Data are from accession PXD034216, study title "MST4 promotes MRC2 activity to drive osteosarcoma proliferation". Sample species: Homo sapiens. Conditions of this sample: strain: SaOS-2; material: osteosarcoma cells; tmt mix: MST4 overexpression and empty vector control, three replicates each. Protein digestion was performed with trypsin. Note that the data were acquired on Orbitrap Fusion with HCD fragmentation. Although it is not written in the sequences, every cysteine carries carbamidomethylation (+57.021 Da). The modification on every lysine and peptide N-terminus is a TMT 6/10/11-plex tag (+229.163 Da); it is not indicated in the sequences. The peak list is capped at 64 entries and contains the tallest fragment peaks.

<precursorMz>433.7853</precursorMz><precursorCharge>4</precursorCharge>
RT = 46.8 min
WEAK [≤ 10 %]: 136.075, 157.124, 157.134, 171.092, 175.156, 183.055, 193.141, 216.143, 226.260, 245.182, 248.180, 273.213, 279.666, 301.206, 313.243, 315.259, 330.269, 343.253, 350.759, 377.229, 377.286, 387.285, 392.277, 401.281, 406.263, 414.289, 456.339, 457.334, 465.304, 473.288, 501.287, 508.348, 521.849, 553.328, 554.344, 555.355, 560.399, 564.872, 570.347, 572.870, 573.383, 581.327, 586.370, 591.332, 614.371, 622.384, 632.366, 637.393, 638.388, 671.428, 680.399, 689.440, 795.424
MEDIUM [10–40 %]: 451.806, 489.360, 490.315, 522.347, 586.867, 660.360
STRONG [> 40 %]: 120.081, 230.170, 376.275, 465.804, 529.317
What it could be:
1) IKTEIEALK [toss-up]
2) LKTEIEALK [toss-up]
Mass alone cannot separate the I and L versions.
Ions assigned, assuming the first: 376.275 = y1, 489.360 = y2, 245.182 = y2²⁺, 560.399 = y3, 689.440 = y4, 343.253 = b1, 350.759 = b2²⁺, 401.281 = b3²⁺, 465.804 = b4²⁺, 522.347 = b5²⁺, 586.867 = b6²⁺, 622.384 = b7²⁺, 671.428 = y4-H2O, 392.277 = b3-H2O²⁺, 315.259 = a1, 230.170 = tag ion